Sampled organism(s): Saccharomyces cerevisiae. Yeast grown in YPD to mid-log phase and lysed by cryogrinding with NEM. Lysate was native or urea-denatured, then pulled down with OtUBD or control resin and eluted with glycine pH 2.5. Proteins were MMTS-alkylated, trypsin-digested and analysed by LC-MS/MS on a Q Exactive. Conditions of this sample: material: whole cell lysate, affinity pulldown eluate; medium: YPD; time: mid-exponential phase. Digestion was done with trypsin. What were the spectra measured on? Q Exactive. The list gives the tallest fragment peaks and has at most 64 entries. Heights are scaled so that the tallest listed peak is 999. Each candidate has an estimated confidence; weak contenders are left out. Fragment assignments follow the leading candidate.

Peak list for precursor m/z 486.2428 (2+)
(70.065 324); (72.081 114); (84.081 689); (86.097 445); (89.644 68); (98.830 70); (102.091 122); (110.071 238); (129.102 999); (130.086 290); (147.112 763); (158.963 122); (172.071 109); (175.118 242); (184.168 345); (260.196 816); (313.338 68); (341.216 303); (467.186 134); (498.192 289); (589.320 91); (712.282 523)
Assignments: y1-H2O at 129.102 | y2 at 260.196 | y1 at 147.112 | immonium K-NH3 at 84.081 | b7 at 712.282 | immonium L/I at 86.097 | y1-NH3 at 130.086 | b5 at 498.192 | immonium H at 110.071 | internal-HDVD at 467.186 | immonium V at 72.081 | y5 at 589.320
Putative peptide: SGTHDVDLK [99%]
PTMs: none | Chemical formula: C40H66N12O16 | Monoisotopic mass: 970.4720 Da | Mass error: -1.0 ppm | Bond coverage: 4 of 8 | Order not shown by the fragments: S1-H4, V6-D7